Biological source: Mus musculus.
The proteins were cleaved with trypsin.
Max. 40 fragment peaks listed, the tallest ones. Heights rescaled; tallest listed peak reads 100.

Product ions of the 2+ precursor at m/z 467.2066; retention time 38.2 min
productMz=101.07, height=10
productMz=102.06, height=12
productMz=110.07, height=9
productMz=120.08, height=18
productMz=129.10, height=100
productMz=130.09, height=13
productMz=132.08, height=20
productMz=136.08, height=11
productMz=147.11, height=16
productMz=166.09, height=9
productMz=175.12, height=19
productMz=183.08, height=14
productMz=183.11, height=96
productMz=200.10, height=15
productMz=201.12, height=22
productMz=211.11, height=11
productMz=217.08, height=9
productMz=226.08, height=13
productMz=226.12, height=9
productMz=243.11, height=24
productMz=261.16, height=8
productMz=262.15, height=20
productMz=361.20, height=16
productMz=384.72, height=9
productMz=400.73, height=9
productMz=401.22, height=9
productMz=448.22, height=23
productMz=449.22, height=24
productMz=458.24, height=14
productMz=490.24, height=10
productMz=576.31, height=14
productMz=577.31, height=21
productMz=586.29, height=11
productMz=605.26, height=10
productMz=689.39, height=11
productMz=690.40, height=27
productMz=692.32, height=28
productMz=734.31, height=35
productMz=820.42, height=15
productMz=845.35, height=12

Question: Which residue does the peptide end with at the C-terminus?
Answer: Arginine, written R.

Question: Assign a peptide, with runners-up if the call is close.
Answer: AQEDEWR
Conf.: 0.99

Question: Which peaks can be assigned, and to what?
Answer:
* 101.07 = imm. Q
* 102.06 = imm. E
* 175.12 = y1
* 183.08 = b2-NH3
* 200.10 = b2
* 361.20 = y2
* 490.24 = y3
* 605.26 = y4
* 734.31 = y5
* 845.35 = y6-NH3

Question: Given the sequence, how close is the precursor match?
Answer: Calculation gives m/z 467.2067, hence an error of -0.2 ppm.

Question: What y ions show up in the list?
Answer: y1, y2, y3, y4 and y5.

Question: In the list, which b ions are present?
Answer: b2.

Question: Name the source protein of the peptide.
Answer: Cytochrome c oxidase assembly protein COX11, mitochondrial (Cox11, Q6P8I6), residues 82 to 88.